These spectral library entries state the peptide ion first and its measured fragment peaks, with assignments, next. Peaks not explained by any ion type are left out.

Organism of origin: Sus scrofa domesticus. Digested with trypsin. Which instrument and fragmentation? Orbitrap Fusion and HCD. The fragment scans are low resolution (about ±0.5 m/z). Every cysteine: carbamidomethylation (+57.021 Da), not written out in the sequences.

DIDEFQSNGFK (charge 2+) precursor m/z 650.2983
201.07 [100] (a2) | 1071.44 [24] (y9) | 827.40 [20] (y7) |
552.31 [15] (y5) | 229.06 [15] (b2) | 1072.44 [15] (y9 iso1) |
680.38 [9] (y6) | 344.11 [9] (b3) | 663.32 [9] (y6-NH3) |
828.46 [8] (y7 iso1) | 956.47 [7] (y8) | 129.04 [7] (y1-H2O) |
351.18 [7] (y3) | 147.06 [7] (y1) | 465.24 [6] (y4) |
553.27 [5] (y5 iso1) | 276.14 [5] (y2-H2O) | 681.35 [4] (y6 iso1) |
535.19 [4] (y5-NH3) | 957.50 [4] (y8 iso1) | 662.42 [3] (y6-H2O) |
473.16 [3] (b4) | 294.13 [3] (y2)
Confidence in the match: secure

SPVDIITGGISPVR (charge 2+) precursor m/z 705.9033
786.69 [100] (y8) | 899.82 [82] (y9) | 399.30 [59] (b4) |
900.78 [56] (y9 iso1) | 787.76 [46] (y8 iso1) | 685.64 [39] (y7) |
185.14 [30] (b2) | 1127.91 [30] (y11) | 1012.93 [28] (y10) |
512.51 [22] (b5) | 284.25 [21] (b3) | 175.22 [20] (y1) |
400.27 [19] (b4 iso1) | 686.52 [18] (y7 iso1) | 266.19 [16] (b3-H2O) |
628.52 [14] (y6) | 1013.92 [14] (y10 iso1) | 697.37 [14] (precursor-H2O++)
Confidence in the match: secure

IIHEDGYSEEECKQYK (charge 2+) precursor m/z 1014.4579
364.21 [100] (b3) | 901.60 [64] (y14++) | 493.24 [28] (b4) |
199.14 [27] (a2) | 310.15 [25] (y2) | 129.07 [22] (y1-H2O) |
828.57 [22] (b7) | 608.34 [22] (b5) | 421.21 [20] (y3-NH3) |
1536.76 [16] (y12 iso1) | 1535.63 [15] (y12) | 1421.67 [15] (y11 iso1) |
566.46 [14] (y4) | 1420.71 [14] (y11) | 420.28 [14] (y3-H2O) |
1200.61 [14] (y9) | 346.18 [13] (b3-H2O) | 438.31 [13] (y3) |
147.16 [12] (y1) | 726.49 [10] (y5) | 292.20 [10] (y2-H2O)
Confidence in the match: secure

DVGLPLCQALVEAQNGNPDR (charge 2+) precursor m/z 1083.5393
1000.72 [100] (y9) | 871.67 [52] (y8) | 1099.80 [47] (y10) |
215.30 [45] (b2) | 1001.77 [37] (y9 iso1) | 387.33 [35] (y3) |
1283.89 [30] (y12) | 800.61 [30] (y7) | 891.82 [28] (y16++) |
1212.94 [27] (y11) | 872.60 [26] (y8 iso1) | 672.54 [26] (y6) |
1100.84 [25] (y10 iso1) | 883.86 [22] (b8) | 1284.91 [21] (y12 iso1) |
1394.94 [18] (y13-NH3) | 655.46 [17] (y6-NH3) | 782.62 [14] (y7-H2O)
Confidence in the match: secure